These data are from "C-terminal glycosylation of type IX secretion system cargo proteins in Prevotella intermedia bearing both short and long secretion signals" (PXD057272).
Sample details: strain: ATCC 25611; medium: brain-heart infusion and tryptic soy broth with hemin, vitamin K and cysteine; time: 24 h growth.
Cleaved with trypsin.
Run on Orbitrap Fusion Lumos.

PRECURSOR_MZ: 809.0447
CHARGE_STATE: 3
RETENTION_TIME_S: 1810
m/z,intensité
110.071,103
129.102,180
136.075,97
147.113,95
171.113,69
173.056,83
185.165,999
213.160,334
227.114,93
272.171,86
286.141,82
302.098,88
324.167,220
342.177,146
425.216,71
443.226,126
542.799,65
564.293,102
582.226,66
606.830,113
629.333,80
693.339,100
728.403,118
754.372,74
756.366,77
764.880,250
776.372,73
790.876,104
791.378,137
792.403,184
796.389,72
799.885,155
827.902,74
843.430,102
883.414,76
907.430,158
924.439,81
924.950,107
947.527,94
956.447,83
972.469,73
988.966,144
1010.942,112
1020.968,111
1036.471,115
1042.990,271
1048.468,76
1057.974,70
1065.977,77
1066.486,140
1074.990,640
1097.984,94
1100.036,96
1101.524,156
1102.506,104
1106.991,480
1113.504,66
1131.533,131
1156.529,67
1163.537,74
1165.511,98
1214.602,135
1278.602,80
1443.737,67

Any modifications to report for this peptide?
Affirmative: oxidation on M8 and oxidation on M18.

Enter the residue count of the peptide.
Peptide length = 20 residues.

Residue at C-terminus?
Lysine (K).

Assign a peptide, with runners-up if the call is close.
VLGDEEQM(ox)TKLEEDVENM(ox)RK
Confidence: near certain, 99%
Could also be: none

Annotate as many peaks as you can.
y1	147.113
y4	564.293
y5	693.339
y6	792.403
y7	907.430
y8	1036.471
y9	1165.511
y10	1278.602
y12 2+	754.372
y13 2+	827.902
y15 2+	956.447
y16 2+	1020.968
y18 2+	1106.991
y19 2+	1163.537
b2	213.160
y1-H2O	129.102
y6-CH4SO	728.403
y7-CH4SO	843.430
y9-CH4SO	1101.524
y10-CH4SO	1214.602
y14-NH3 2+	883.414
y15-CH4SO 2+	924.439
y16-CH4SO 2+	988.966
y18-CH4SO 2+	1074.990
y18-H2O 2+	1097.984
y19-CH4SO 2+	1131.533
a2	185.165
LGD internal	286.141
GDE internal	302.098

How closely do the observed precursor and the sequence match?
Calc. m/z 809.0456, error -1.1 ppm.

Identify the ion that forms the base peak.
You are looking at a2 at m/z 185.165, which corresponds to the first 2 residues (VL), charge 1+, minus CO.

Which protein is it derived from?
PhoH-like protein (PIOMA14_I_0266, A0A0S3UH94), residues 45 to 64.

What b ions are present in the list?
b2.